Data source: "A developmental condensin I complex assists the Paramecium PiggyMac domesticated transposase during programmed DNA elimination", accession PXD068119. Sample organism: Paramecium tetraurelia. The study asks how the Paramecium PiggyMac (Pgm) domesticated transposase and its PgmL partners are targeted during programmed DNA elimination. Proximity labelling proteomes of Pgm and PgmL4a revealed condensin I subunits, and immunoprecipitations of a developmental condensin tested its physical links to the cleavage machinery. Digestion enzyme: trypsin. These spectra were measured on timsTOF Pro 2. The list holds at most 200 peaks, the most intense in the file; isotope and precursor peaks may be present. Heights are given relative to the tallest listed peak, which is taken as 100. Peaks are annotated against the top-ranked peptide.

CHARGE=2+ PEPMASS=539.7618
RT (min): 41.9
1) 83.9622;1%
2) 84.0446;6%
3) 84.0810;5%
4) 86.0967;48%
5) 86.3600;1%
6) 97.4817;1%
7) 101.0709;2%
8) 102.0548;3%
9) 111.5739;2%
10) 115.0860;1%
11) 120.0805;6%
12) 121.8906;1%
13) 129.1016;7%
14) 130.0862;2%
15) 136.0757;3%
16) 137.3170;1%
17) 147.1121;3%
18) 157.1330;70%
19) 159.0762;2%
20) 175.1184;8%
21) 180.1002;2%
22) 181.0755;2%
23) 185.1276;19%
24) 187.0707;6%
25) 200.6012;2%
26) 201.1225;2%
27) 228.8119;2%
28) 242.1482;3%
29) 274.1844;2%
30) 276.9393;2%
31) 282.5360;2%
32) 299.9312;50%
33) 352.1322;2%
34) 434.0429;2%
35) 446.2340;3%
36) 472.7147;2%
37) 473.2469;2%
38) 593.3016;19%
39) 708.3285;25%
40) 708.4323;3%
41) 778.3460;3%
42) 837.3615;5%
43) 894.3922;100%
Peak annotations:
- y1, 175.1184
- y2, 274.1844
- y3, 446.2340
- y4, 593.3016
- y5, 708.3285
- y7, 894.3922
- b2, 185.1276
- b3, 242.1482
- a2, 157.1330
- GE-CO internal, 159.0762
- GE internal, 187.0707
- immonium E-H2O, 84.0446
- immonium L/I, 86.0967
- immonium E, 102.0548
- immonium F, 120.0805
Peptide candidates:
1. ALGEDFD(cam)VR: 90%
Monoisotopic mass: 1077.5091 Da; Precursor mass error: -0.0 ppm; Protein match: Chromosome undetermined scaffold_20, whole genome shotgun sequence (KdB2, Q3SD85); Location: 31-39; Organism: Paramecium tetraurelia; Precursor neutral mass: 1077.509 Da; Residues whose order the peaks leave open: A1-L2